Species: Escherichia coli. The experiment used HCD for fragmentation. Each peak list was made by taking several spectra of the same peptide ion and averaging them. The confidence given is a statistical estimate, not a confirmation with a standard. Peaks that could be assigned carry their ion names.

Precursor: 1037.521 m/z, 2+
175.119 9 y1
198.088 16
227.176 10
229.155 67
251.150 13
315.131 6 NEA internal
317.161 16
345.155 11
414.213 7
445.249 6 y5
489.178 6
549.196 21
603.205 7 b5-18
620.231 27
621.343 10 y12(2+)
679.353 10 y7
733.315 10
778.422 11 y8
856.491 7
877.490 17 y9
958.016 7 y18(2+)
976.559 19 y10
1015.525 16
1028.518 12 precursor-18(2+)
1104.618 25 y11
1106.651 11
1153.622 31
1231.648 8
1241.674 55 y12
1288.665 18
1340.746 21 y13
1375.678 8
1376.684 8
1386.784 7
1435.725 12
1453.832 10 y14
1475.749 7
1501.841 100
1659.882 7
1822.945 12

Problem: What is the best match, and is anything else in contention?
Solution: D(co2)FNEALVHQVVVAYAAGAR
Reliability: very high, 99%
Close rivals: none found

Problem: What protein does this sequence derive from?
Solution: Large ribosomal subunit protein uL4 (rplD, P60723), residues 22 to 40.

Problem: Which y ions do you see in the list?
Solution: y1, y5, y7, y8, y9, y10, y11, y12, y13, y14 and y18.

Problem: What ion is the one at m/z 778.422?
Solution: The ion at m/z 778.422 is y8, corresponding to the last 8 residues (VAYAAGAR), charge 1+.